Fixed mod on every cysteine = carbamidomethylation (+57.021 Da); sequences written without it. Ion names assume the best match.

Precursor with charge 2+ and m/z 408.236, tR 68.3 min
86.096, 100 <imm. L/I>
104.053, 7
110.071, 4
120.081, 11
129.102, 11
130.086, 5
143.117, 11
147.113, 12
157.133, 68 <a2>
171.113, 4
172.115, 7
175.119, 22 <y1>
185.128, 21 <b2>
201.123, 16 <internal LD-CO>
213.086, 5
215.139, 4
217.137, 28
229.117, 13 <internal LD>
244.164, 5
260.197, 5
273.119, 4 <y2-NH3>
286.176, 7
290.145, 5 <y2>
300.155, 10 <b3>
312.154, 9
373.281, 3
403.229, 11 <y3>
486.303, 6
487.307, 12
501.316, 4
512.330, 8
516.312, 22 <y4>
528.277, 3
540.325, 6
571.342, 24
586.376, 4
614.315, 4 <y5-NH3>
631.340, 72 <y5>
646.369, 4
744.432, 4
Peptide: ALDLLDR
Estimated confidence: very high
Elemental formula: C35H62N10O12
Backbone bonds with an ion: 5 of 6
Measured neutral mass: 814.457 Da

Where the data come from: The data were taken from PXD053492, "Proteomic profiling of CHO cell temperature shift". Species sampled: Cricetulus griseus. The sample: strain: CHO-K1 (monoclonal antibody producing); material: cells; medium: SFM-II; treatment: 37 °C (no shift). Digestion: trypsin. Fragment spectra were generated by HCD and measured on Orbitrap Eclipse.